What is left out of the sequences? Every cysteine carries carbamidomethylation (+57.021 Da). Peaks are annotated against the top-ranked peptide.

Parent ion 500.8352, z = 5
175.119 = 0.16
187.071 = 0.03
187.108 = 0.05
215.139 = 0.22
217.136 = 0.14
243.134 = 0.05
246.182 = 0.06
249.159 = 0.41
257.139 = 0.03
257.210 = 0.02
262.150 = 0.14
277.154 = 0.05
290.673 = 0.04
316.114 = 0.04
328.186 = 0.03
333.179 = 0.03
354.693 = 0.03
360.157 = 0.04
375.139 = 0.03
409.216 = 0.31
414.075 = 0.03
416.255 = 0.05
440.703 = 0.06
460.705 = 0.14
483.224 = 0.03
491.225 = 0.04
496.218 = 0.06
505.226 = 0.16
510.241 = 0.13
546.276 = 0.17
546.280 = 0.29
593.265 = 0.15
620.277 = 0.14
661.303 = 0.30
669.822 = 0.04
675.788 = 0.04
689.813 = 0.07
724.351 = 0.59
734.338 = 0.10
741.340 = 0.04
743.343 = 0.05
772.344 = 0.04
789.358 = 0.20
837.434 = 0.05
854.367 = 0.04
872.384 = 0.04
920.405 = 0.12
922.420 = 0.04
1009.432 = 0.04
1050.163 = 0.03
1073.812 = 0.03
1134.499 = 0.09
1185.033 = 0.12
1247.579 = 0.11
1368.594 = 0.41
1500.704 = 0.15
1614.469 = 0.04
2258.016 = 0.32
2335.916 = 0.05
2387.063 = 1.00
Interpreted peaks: 2387.063 (y19); 2258.016 (y18); 409.216 (y3); 661.303 (y5); 546.280 (y4); 215.139 (a2); 789.358 (y6); 175.119 (y1); 460.705 (y7++); 262.150 (y2); 510.241 (y8++); 1185.033 (y19-H2O++); 920.405 (y7); 1247.579 (y10); 1134.499 (y9); 689.813 (y11++); 243.134 (b2); 772.344 (y6-NH3); 360.157 (int(MLD)); 741.340 (b12++); 328.186 (int(LDV))
Best match: LENDRQQTHMLDVMQDHFSR (confidence 99%)
Calculated mass: 2499.1383 Da | Precursor error: +0.5 ppm | Explained intensity: 52% | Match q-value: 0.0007 | Protein match: Clusterin (CLU, P10909) | Residues: 163-182 | Observed mass: 2499.140 Da | Residues the ladder does not order: N3-H9

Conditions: The origin of the sample is Homo sapiens. For digestion, trypsin was used. Spectra were acquired on Q Exactive. Where isotope peaks gave a fragment's charge, it was converted to its singly charged m/z.